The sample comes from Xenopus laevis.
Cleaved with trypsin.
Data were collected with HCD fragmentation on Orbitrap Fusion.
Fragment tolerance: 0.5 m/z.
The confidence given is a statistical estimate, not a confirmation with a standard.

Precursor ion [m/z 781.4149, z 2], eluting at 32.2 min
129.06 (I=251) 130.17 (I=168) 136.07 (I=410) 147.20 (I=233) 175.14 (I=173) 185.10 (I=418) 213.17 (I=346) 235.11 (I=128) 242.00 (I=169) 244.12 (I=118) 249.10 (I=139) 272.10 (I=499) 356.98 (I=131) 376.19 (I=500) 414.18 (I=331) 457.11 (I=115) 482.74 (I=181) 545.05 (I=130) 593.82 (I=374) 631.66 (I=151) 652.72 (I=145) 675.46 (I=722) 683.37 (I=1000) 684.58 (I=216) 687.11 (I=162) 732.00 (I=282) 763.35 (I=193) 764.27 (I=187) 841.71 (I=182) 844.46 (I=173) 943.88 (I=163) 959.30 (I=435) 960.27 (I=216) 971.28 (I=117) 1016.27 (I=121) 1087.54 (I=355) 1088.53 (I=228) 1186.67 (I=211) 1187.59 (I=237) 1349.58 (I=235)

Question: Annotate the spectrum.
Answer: y1 = 175.14, y2 = 272.10, y7 = 844.46, y8 = 959.30, y9 = 1087.54, y10 = 1186.67, y10(2+) = 593.82, y11 = 1349.58, y11(2+) = 675.46, y12(2+) = 732.00, b2 = 213.17, b3 = 376.19, a2 = 185.10, imm(Y) = 136.07, y8 iso1 = 960.27, y9 iso1 = 1088.53

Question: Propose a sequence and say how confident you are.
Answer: VLYVQDSLKDEPR (99%)